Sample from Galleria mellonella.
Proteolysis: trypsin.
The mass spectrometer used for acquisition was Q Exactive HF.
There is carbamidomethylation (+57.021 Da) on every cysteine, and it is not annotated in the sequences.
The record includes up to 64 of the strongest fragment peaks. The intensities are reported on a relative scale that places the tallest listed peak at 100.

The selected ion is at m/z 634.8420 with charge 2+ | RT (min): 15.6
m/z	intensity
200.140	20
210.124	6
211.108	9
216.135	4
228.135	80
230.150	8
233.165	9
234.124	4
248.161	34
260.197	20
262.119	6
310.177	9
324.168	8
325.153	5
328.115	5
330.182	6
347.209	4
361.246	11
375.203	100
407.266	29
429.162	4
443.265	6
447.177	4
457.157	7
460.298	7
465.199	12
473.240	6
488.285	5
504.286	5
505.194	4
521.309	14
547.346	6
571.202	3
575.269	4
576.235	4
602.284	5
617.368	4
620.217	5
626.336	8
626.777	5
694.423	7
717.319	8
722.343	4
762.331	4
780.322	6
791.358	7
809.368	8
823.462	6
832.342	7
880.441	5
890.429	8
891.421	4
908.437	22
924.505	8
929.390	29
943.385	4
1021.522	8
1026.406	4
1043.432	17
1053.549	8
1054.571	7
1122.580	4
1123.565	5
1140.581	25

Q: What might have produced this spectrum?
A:
* KSETEFSVITK | almost certain, 99%

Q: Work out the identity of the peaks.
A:
216.135  b2
230.150  y2-H2O
248.161  y2
361.246  y3
465.199  int(TEFS)
547.346  y5
575.269  b5
722.343  b6
791.358  b7-H2O
809.368  b7
823.462  y7
880.441  a8
890.429  b8-H2O
908.437  b8
924.505  y8
1021.522  b9
1053.549  y9
1122.580  b10
1140.581  y10
Further peaks fit a co-eluting peptide: QVNPDDEYYK [z=2] - b2 228.135, y2 310.177, y3 473.240, y4 602.284, y6 832.342, y7 929.390, y8 1043.432